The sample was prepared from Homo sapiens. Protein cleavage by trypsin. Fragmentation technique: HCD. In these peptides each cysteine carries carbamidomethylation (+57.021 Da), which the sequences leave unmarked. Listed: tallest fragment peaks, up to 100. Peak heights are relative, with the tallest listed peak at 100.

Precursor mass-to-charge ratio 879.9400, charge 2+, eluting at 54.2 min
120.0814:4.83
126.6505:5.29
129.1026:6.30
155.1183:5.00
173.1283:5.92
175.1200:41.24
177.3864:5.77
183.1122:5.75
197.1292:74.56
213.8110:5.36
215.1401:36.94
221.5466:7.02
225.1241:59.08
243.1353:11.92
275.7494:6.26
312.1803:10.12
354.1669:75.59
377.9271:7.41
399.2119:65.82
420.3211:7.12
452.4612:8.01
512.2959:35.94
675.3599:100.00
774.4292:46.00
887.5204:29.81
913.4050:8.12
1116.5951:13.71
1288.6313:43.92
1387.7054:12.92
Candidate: [Acetyl]-SLEVGDNDLVYISHR (high, 99%)
Theoretical neutral mass: 1757.8584 Da
Mass error: +4.0 ppm
Intensity explained: 78%
Neutral mass: 1757.865 Da
Order taken from the database: S1-L2, G5-D6, N7-D8
Annotation: y1+ (175.1200), a2+ (215.1401), b2-H2O+ (225.1241), b2+ (243.1353), y2+ (312.1803), b3-H2O+ (354.1669), y3+ (399.2119), y4+ (512.2959), y5+ (675.3599), y6+ (774.4292), y7+ (887.5204), y9+ (1116.5951), y11+ (1288.6313), y12+ (1387.7054)